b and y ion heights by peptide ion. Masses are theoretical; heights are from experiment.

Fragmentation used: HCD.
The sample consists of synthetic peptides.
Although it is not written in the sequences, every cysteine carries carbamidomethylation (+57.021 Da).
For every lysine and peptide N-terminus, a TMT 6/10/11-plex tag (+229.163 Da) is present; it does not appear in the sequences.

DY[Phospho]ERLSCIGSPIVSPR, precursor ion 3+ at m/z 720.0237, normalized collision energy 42
175.119 <999> y1; 272.172 <599> y2; 334.708 <90> y6++; 345.197 <480> b1; 359.204 <400> y3; 437.189 <460> b4++; 458.272 <460> y4; 571.356 <220> y5
588.227 <220> b2; 617.262 <230> b7++; 668.409 <779> y6; 673.804 <110> b8++; 702.315 <410> b9++; 717.269 <190> b3; 721.401 <170> y13++; 745.831 <480> b10++
755.441 <250> y7; 812.462 <919> y8; 850.899 <260> b12++; 925.547 <340> y9; 992.476 <150> b15++; 1085.577 <210> y10; 1172.609 <260> y11; 1285.693 <180> y12

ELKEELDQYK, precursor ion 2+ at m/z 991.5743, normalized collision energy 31
359.213 <130> b1; 376.276 <340> y1; 472.297 <80> b2; 539.339 <170> y2; 658.379 <180> b7++; 667.398 <919> y3; 755.930 <120> y8++; 782.425 <100> y4
803.940 <110> b9++; 812.472 <360> y9++; 829.555 <110> b3; 895.509 <150> y5; 958.597 <190> b4; 1024.551 <160> y6; 1087.640 <150> b5; 1153.594 <180> y7
1200.724 <130> b6; 1315.751 <999> b7; 1443.810 <130> b8; 1510.852 <90> y8; 1606.873 <110> b9

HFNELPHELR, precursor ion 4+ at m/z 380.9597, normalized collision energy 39
175.119 <400> y1; 184.118 <210> b1++; 257.652 <40> b2++; 277.656 <360> y4++; 288.203 <579> y2; 314.674 <539> b3++; 326.182 <340> y5++; 367.229 <999> b1
379.195 <500> b4++; 417.246 <440> y3; 435.737 <40> b5++; 514.298 <120> b2; 554.305 <310> y4; 628.340 <90> b3; 651.357 <480> y5; 757.383 <130> b4
764.441 <40> y6; 870.467 <30> b5

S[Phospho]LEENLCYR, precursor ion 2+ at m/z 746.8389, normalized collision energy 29
175.119 <999> y1; 338.182 <310> y2; 397.169 <789> b1; 498.213 <310> y3; 510.253 <90> b2; 611.297 <250> y4; 639.295 <390> b3; 725.340 <719> y5
768.338 <200> b4; 854.383 <629> y6; 882.381 <370> b5; 983.425 <480> y7; 995.465 <180> b6; 1096.509 <809> y8

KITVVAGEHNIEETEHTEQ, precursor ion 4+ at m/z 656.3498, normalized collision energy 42
147.076 <270> y1; 294.218 <90> b1++; 350.760 <90> b2++; 377.167 <20> y3; 401.284 <340> b3++; 450.818 <529> b4++; 465.290 <380> b9+++; 500.352 <659> b5++
503.305 <460> b10+++; 514.226 <70> y4; 535.871 <430> b6++; 540.999 <60> b11+++; 564.381 <759> b7++; 584.014 <70> b12+++; 587.428 <80> b1; 627.028 <20> b13+++
628.903 <999> b8++; 697.432 <100> b9++; 700.512 <20> b2; 754.453 <60> b10++; 801.560 <50> b3; 900.628 <50> b4; 999.697 <40> b5; 1127.755 <20> b7
1256.798 <30> b8

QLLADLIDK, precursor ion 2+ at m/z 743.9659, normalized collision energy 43
358.229 <999> b1; 359.239 <90> y4++; 376.276 <749> y1; 471.313 <440> b2; 491.303 <170> y2; 584.397 <220> b3; 604.387 <80> y3; 655.434 <70> b4
717.471 <130> y4; 770.461 <340> b5; 832.498 <50> y5; 883.545 <80> b6; 903.535 <70> y6; 996.629 <20> b7; 1016.619 <40> y7; 1111.656 <20> b8
1129.703 <20> y8

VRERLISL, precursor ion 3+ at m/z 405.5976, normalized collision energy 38
132.102 <999> y1; 219.134 <687> y2; 243.174 <250> b2++; 307.695 <187> b3++; 329.239 <156> b1; 385.745 <562> b4++; 442.287 <531> b5++; 498.829 <125> b6++
614.382 <125> b3; 730.446 <62> y6